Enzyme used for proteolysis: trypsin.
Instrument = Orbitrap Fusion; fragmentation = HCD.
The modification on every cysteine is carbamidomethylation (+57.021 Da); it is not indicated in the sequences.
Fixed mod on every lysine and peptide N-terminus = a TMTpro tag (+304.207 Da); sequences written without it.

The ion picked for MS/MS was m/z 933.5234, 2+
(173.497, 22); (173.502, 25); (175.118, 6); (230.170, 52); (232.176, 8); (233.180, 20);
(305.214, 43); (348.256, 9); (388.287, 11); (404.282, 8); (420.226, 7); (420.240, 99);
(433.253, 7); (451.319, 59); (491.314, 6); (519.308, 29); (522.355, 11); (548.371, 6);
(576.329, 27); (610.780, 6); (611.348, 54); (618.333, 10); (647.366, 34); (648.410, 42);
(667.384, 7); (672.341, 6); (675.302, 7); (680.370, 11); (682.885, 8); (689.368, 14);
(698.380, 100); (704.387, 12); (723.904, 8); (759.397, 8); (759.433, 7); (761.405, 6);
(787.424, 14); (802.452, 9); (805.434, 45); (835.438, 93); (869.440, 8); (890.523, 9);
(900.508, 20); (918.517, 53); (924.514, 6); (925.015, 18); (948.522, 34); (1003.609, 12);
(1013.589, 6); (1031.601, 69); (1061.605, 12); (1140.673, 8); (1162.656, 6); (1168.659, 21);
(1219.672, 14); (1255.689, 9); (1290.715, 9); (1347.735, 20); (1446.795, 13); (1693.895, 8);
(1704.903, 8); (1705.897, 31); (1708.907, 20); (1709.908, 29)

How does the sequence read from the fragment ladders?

Since the precursor at m/z 933.5234 has charge 2+, its neutral mass is 1865.032 Da.

y series, C-terminal residue first, counted from water plus a proton (19.018):
y1 451.319: +432.301 = K(+304.21)
y2 611.348: +160.029 = C(+57.02)
y3 698.380: +87.032 = S
y4 835.438: +137.058 = H
y5 948.522: +113.084 = L/I
y6 1061.605: +113.083 = L/I
y7 1162.656: +101.051 = T
y8 1219.672: +57.016 = G
y9 1290.715: +71.043 = A
y10 1347.735: +57.020 = G
y11 1446.795: +99.060 = V
The whole peptide (MH+) lies 419.24 above the last y ion, matching D with the terminal +304.21

b ladder, read from the N-terminal end, beginning with a proton (1.007):
b1 420.240: +419.233 = D with the terminal +304.21
b2 519.308: +99.068 = V
b3 576.329: +57.021 = G
b4 647.366: +71.037 = A
b5 704.387: +57.021 = G
b6 805.434: +101.047 = T
b7 918.517: +113.083 = L/I
b8 1031.601: +113.084 = L/I
b9 1168.659: +137.058 = H
b10 1255.689: +87.030 = S
What remains between the final b ion and the whole peptide (MH+, less water)? 592.34 = a gap, perhaps C(+57.02) + K(+304.21)

matched_peptide = DVGAGTLLHSCK; calculated_mass = 1865.033 Da. Caveat: nothing in these steps tells L from I.

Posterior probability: 99%
Peak identities: 451.32 y1 | 611.35 y2 | 698.38 y3 | 835.44 y4 | 948.52 y5 | 1061.61 y6 | 1162.66 y7 | 1219.67 y8 | 1290.72 y9 | 1347.74 y10 | 1446.80 y11 | 723.90 y11++ | 420.24 b1 | 519.31 b2 | 576.33 b3 | 647.37 b4 | 704.39 b5 | 805.43 b6 | 918.52 b7 | 1031.60 b8 | 1168.66 b9 | 1255.69 b10 | 680.37 y3-H2O | 787.42 b6-H2O | 900.51 b7-H2O | 1013.59 b8-H2O | 491.31 a2 | 890.52 a7 | 1003.61 a8 | 924.51 precursor-H2O++ | 925.02 precursor-NH3++ | 305.21 tag ion